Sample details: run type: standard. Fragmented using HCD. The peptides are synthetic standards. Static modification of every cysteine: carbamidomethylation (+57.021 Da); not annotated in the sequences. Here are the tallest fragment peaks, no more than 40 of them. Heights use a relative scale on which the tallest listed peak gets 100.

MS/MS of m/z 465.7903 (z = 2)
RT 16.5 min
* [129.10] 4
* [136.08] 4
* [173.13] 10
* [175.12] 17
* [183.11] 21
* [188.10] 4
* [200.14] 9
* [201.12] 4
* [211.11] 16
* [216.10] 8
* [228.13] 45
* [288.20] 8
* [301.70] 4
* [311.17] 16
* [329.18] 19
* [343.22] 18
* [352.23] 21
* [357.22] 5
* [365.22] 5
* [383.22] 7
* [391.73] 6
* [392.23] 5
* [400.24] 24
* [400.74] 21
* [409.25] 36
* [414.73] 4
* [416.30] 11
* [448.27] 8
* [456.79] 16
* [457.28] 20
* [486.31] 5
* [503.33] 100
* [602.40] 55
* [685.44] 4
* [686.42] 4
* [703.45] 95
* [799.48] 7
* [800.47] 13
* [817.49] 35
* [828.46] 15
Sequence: LNTVSKIR (prob. 99%)
PTMs: none
Chemical formula: C40H75N13O12
Theoretical neutral mass: 929.5658 Da
Precursor mass error: +0.2 ppm
Share of listed intensity explained: 91%
Neutral mass: 929.566 Da
Residues whose order the peaks leave open: none
Fragment assignments: 175.12 (y1); 288.20 (y2); 416.30 (y3); 503.33 (y4); 602.40 (y5); 301.70 (y5^2); 703.45 (y6); 352.23 (y6^2); 817.49 (y7); 409.25 (y7^2); 228.13 (b2); 329.18 (b3); 486.31 (y4-NH3); 685.44 (y6-H2O); 686.42 (y6-NH3); 343.22 (y6-H2O^2); 799.48 (y7-H2O); 800.47 (y7-NH3); 400.24 (y7-H2O^2); 400.74 (y7-NH3^2); 211.11 (b2-NH3); 311.17 (b3-H2O); 200.14 (a2); 456.79 (parent-H2O^2); 457.28 (parent-NH3^2); 173.13 (internal TV-CO); 183.11 (internal TV-H2O); 188.10 (internal NT-CO); 201.12 (internal TV); 216.10 (internal NT)